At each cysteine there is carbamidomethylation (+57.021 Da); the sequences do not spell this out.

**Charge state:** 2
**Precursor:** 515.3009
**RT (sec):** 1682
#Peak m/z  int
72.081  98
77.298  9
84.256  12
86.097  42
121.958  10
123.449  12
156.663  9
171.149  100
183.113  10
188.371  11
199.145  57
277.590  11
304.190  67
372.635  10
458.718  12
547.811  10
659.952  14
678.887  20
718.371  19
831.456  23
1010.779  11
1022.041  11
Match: VVLNETINK [90%]
Modifications: none
Elemental formula: C45H80N12O15
Calculated mass: 1028.5866 Da
Precursor error: +0.6 ppm
Matched intensity: 59%
Backbone bonds with an ion: 2 of 8
Order not shown by the fragments: N4-K9
What each peak is: imm. V 72.081; imm. L/I 86.097; a2 171.149; b2 199.145; y6 718.371; y7 831.456

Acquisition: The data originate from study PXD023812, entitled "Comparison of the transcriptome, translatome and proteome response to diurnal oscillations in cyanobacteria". Source species: Synechocystis sp. PCC 6803 substr. GT-I. Peptides were produced with trypsin as the protease. Spectra were acquired by HCD fragmentation; the instrument was Q Exactive HF.